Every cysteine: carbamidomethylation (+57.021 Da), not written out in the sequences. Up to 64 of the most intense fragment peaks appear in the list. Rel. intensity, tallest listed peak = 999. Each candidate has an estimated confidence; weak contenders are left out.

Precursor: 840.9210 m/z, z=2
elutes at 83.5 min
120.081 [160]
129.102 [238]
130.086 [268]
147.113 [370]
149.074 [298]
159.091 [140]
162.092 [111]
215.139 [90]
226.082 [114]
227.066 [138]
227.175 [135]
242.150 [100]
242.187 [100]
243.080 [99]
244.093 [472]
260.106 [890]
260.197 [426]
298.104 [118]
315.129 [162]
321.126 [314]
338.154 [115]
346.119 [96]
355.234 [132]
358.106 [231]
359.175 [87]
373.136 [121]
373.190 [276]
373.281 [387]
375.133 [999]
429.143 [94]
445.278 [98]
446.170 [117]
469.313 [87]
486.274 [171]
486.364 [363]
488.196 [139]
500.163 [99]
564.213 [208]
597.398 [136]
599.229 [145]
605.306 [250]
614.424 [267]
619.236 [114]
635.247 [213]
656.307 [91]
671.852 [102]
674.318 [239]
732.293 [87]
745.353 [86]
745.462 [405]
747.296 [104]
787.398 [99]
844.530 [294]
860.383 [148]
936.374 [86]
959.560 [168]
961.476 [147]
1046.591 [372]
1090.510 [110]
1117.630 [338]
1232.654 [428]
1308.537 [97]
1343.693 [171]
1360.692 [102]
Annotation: 375.133 = internal MQD | 260.106 = internal MQ | 244.093 = internal QD | 1232.654 = y11 | 260.197 = y2 | 745.462 = y6 | 373.281 = y3 | 1046.591 = y9 | 147.113 = y1 | 486.364 = y4 | 1117.630 = y10 | 321.126 = b2 | 844.530 = y7 | 373.190 = internal MQL | 130.086 = y1-NH3 | 614.424 = y5 | 129.102 = y1-H2O | 635.247 = b5 | 564.213 = b4 | 1343.693 = y12-NH3 | 486.274 = internal MQLL | 959.560 = y8 | 315.129 = internal QDA | 120.081 = Imm-F | 597.398 = y5-NH3 | 227.175 = internal LL | 355.234 = internal QLL | 446.170 = internal MQDA | 162.092 = a1 | 671.852 = y12-H2O++ | 242.187 = y2-H2O | 242.150 = internal QL | 359.175 = internal VMQ | 936.374 = b8
Rank 1: [+42.0106]-FMQDASDVMQLLLK [almost certain, 99%]
Chemical formula: C74H121N17O23S2
Monoisotopic mass: 1679.8263 Da
Mass error: +0.7 ppm
Intensity explained: 71%
Protein: Importin-5 (IPO5, O00410)
Position in protein: 573-586
Order taken from the database: F1-M2

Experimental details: Taxonomy: Homo sapiens. Conditions of this sample: clinical group: histologically normal; time: adult; material: testis; extract: basic reversed-phase peptide fractionation; method: basic reversed-phase fractionation, LTQ Orbitrap Elite; fraction: 10. Proteolysis: trypsin. Fragmentation was done with HCD.